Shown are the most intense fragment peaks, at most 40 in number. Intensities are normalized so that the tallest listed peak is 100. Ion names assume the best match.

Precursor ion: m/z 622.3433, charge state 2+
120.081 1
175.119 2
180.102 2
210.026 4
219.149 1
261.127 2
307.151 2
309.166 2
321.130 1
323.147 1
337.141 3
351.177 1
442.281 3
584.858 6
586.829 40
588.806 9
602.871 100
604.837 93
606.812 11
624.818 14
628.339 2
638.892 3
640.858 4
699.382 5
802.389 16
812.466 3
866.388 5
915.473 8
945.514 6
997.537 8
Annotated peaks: immonium F = 120.081; y1 = 175.119; a2 = 219.149; y4 = 442.281; y6 = 628.339; y7 = 699.382; y8 = 812.466; y10 = 997.537
Peptide: VFGQLAADVAPR
Assignment confidence: 0.90
Next best: n/a
Modified residues: none
Molecular formula: C56H90N16O16
Calculated monoisotopic mass: 1242.6721 Da
Precursor error: -0.0 ppm
Explained intensity: 7%
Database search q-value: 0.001
Protein's organism: Chlamydomonas reinhardtii
Precursor neutral mass: 1242.672 Da

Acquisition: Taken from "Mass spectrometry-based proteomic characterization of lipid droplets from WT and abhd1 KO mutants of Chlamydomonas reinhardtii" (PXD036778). The sample is from Chlamydomonas reinhardtii. Sample conditions: material: isolated lipid droplets; treatment: nitrogen starvation; genotype: abhd1-1 knockout. The proteins underwent trypsin digestion. Measured on Q Exactive HF.